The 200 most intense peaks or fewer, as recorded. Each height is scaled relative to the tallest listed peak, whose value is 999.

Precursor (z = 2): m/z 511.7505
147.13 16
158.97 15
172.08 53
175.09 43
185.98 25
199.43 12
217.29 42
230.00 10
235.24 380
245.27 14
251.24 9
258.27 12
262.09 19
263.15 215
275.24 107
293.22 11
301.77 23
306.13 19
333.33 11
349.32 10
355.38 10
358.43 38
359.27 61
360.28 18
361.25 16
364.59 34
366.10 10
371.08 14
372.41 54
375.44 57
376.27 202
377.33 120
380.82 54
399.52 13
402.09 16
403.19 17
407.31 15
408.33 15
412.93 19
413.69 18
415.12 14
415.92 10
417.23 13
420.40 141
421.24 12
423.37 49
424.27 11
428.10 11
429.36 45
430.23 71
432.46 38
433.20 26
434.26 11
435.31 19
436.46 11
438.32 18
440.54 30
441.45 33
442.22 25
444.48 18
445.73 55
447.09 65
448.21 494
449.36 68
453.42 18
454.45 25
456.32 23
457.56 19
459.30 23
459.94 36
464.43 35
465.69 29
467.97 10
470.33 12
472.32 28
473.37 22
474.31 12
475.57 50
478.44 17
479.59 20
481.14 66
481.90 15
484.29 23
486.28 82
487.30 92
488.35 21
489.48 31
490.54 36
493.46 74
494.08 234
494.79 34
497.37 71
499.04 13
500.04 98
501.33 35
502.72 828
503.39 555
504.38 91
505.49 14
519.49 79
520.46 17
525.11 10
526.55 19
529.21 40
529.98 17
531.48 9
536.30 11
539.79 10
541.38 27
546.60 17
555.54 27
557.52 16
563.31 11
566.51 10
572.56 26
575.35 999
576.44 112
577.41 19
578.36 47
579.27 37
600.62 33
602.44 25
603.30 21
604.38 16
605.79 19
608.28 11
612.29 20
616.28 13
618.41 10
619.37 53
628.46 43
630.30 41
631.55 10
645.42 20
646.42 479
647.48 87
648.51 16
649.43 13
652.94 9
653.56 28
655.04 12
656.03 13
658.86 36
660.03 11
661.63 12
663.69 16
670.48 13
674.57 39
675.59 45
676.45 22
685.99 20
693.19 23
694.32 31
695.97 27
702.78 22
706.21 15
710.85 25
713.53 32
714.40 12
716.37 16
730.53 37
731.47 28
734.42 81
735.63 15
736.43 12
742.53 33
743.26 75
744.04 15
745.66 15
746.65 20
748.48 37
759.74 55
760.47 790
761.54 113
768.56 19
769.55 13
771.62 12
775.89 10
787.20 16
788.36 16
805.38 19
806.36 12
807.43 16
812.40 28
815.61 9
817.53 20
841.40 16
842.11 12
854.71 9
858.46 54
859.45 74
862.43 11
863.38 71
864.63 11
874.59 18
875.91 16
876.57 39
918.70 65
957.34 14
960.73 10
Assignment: DFNAAQTGAK
Chance of being right: 0.99
Other contenders: none
Modified residues: none; Calculated monoisotopic mass: 1021.4829 Da; Precursor mass error: +3.5 ppm; Bond coverage: 6 of 9; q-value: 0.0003; Neutral mass: 1021.486 Da
Peak annotations: [(575.35, "y6"), (502.72, "parent-H2O++"), (760.47, "y8"), (448.21, "b4"), (646.42, "y7"), (235.24, "a2"), (263.15, "b2"), (376.27, "y4"), (420.40, "a4"), (761.54, "y8 13C"), (576.44, "y6 13C"), (275.24, "y3"), (487.30, "y5-NH3"), (504.38, "y5"), (647.48, "y7 13C"), (486.28, "y5-H2O"), (859.45, "b9-NH3"), (430.23, "b4-H2O"), (449.36, "b4 13C"), (858.46, "b9-H2O"), (630.30, "b6-NH3"), (748.48, "b7"), (501.33, "b5-H2O"), (488.35, "y5-NH3 13C"), (505.49, "y5 13C")]

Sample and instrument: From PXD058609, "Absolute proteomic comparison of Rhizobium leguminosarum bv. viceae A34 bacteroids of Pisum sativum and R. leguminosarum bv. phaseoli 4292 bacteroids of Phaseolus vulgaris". Sample conditions: material: root nodule bacteroids. The protease here was trypsin. Spectra were acquired by CID fragmentation; the instrument was LTQ Orbitrap. Low-resolution MS/MS; allow 0.5 m/z on fragment masses.